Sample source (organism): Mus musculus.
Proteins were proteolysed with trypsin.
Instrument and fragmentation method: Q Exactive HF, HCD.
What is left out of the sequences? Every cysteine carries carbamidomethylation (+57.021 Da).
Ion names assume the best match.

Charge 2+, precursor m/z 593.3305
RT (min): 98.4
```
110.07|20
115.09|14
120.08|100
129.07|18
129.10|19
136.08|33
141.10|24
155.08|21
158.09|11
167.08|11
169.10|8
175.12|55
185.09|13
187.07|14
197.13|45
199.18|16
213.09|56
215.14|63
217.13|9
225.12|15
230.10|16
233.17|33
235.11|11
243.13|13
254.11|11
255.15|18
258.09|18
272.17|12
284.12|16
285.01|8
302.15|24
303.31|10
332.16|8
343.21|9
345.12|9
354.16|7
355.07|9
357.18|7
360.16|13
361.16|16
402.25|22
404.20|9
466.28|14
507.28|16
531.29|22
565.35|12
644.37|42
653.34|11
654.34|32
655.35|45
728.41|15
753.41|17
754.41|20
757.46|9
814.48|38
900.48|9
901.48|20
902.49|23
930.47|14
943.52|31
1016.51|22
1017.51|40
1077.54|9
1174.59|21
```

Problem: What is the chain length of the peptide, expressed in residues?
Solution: Number of residues: 10.

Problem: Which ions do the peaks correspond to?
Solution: y1 +R (175.12), y3 +NI (402.25), y4 +E (531.29), y5 +L (644.37), y6 +L (757.46), y7 +G (814.48), y8 +E (943.52), b2 +EI (243.13), y1-NH3 (158.09), b2-H2O (225.12), b3-H2O (354.16), a2 (215.14), int(LEN) (357.18)

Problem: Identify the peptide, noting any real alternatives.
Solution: EIEGLLENIR [99%]